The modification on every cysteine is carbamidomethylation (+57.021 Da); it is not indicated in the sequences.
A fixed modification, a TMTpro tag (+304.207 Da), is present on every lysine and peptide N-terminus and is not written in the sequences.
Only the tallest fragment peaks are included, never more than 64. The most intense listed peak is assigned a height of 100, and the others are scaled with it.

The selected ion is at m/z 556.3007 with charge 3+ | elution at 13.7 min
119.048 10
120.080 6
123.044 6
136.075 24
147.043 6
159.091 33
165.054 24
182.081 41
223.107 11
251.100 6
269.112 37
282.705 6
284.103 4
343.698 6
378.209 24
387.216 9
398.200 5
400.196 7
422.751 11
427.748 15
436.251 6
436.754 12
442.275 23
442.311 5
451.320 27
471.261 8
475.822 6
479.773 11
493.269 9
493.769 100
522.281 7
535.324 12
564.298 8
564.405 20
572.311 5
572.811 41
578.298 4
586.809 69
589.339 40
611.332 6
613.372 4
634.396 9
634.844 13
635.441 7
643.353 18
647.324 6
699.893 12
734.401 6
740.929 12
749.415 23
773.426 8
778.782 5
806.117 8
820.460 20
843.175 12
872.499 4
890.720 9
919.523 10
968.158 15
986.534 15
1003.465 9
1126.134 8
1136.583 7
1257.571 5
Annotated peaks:
182.081,y1
269.112,y2
442.275,b1
589.339,b2
343.698,b3^2+
773.426,b4
387.216,b4^2+
872.499,b5
436.754,b5^2+
986.534,b6
493.769,b6^2+
586.809,b7^2+
643.353,b8^2+
699.893,b9^2+
251.100,y2-H2O
378.209,b4-H2O^2+
427.748,b5-H2O^2+
578.298,b7-NH3^2+
634.844,b8-NH3^2+
734.401,b10-H2O^2+
398.200,int. PSVN
400.196,int. VNW
120.080,F immonium
136.075,Y immonium
159.091,W immonium
Matches:
1) HFPSVNWLISY 0.99
Chemical formula: C75[13C]7H116N16[15N]2O19
Calculated mass: 1665.8840 Da
Share of listed intensity explained: 56%
Backbone bonds with an ion: 10 of 10
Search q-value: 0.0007
Protein's organism: Homo sapiens
Measured neutral mass: 1665.880 Da
Termini: one end was not made by the enzyme

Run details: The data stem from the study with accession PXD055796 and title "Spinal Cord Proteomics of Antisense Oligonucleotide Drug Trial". The specimen is from Homo sapiens. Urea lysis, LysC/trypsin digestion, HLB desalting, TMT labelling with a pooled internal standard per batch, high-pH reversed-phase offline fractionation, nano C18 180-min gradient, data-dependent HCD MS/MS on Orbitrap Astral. Sample details: run type: fraction series; material: spinal cord tissue; extract: high-pH reversed-phase peptide fraction; fraction: 28. The proteins underwent trypsin digestion. Fragmentation: HCD; instrument: Orbitrap Astral.